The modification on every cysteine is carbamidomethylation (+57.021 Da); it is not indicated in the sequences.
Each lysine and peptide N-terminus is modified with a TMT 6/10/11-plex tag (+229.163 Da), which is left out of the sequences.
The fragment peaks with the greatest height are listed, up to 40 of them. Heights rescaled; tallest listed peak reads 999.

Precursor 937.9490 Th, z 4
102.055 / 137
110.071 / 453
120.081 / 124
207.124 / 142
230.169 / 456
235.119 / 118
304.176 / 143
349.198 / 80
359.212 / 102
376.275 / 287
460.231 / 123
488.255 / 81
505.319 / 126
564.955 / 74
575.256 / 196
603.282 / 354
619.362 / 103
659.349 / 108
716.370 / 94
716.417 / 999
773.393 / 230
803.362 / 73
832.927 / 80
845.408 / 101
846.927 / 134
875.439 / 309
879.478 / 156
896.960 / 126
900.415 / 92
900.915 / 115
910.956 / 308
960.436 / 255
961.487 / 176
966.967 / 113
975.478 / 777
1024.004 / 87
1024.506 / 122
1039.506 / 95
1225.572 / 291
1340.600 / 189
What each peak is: 102.06 Imm-E; 110.07 Imm-H; 120.08 Imm-F; 207.12 internal PH-CO; 230.17 whole tag; 235.12 internal PH; 359.21 b1; 376.28 y1; 460.23 internal PPHQ; 488.26 b2; 505.32 y2; 575.26 internal PPHQN(+0.98); 603.28 b3; 619.36 y3; 659.35 b7^2; 716.37 b4; 716.42 y4; 773.39 b9^2; 803.36 y11^2; 845.41 b5; 846.93 b10^2; 875.44 b11^2; 879.48 y5; 900.42 y13^2; 900.92 y13^2 iso1; 910.96 b12^2; 960.44 b6; 966.97 b13-NH3^2; 975.48 b13^2; 1024.00 b14^2; 1024.51 b14^2 iso1; 1039.51 y6; 1225.57 y8; 1340.60 y9
Match: EEDLEDKNNFGAEPPHQN(+0.98)GECYPNEK [firm, 98%]
Chemical formula: C152[13C]12H245N38[15N]3O57S; Monoisotopic mass: 3747.7567 Da; Mass error: +2.7 ppm; Explained intensity: 92%; Bonds covered: 22 of 25; Protein match: Heat shock protein 105 kDa (HSPH1, Q92598); Location: 825-850; Neutral mass: 3747.767 Da; Stretches of unproven order: H16-Q17, G19-E20

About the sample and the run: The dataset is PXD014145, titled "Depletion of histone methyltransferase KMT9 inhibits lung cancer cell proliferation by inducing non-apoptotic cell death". Organism(s): Homo sapiens. Recorded for this sample: strain: A549; material: cells; time: 3 days after transfection; medium: DMEM with 10% fetal calf serum; mixed conditions: siControl and siKMT9alpha knock-down, 4 replicates each. Proteins were digested with trypsin. Instrument used: Q Exactive. Fragmentation used: HCD.